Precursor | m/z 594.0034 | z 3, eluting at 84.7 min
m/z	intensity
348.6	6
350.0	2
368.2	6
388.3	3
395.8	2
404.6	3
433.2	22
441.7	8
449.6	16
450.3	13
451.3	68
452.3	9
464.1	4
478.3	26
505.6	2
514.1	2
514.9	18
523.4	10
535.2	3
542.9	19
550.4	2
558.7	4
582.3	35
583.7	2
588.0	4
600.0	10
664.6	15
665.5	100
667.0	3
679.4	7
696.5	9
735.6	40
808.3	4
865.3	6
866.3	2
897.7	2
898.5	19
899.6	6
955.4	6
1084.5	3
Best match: (tmtpro)-FIVAYGENMK(tmtpro)
Conf.: confident
Competing matches: none
Molecular formula: C70[13C]14H132N14[15N]4O21S
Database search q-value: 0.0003
Order taken from the database: F1-V3
Marked peaks: 449.6 -> b5 2+, 451.3 -> y1, 478.3 -> b6 2+, 523.4 -> y6 2+, 542.9 -> b7 2+, 582.3 -> y2, 600.0 -> b8 2+, 664.6 -> b3, 665.5 -> b9 2+, 679.4 -> y3-NH3, 696.5 -> y3, 735.6 -> b4, 898.5 -> b5, 899.6 -> b5 M+1, 955.4 -> b6, 1084.5 -> b7

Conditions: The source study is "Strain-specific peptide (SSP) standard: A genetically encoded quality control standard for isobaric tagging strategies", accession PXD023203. The sample was sourced from Mus musculus. The digest was prepared with trypsin. MS2 spectra: CID, acquired on Orbitrap Eclipse. The fragment scans are low resolution (about ±0.5 m/z).